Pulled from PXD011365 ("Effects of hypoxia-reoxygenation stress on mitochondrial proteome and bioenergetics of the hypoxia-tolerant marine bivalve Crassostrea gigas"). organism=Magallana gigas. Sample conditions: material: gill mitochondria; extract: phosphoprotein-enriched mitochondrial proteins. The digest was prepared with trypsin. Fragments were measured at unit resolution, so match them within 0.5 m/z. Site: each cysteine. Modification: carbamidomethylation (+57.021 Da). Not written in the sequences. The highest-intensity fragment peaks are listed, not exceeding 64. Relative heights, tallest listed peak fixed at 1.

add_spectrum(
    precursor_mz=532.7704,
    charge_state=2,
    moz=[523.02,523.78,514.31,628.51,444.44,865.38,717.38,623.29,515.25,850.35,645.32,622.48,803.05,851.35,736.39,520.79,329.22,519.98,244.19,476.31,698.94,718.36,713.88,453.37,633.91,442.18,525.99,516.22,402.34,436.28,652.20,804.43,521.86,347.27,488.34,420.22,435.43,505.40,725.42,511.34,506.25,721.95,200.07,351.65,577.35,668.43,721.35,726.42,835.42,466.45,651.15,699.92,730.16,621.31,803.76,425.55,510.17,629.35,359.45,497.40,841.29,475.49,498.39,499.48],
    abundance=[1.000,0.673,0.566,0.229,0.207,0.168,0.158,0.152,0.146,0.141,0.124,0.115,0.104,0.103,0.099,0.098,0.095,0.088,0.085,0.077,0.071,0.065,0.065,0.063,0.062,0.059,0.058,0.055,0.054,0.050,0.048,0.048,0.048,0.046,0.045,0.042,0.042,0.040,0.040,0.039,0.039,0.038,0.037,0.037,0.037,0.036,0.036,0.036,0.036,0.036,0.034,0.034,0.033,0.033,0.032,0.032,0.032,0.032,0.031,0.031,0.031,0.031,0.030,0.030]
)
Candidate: AQEIFEATR (confidence 0.50); or AQELFEATR (confidence 0.50)
These differ only by I and L, which have the same mass.
Peak annotations for the first candidate:
mz,ion
200.07,b2
329.22,b3 or y3-H2O
347.27,y3
442.18,b4
476.31,y4
623.29,y5
736.39,y6
865.38,y7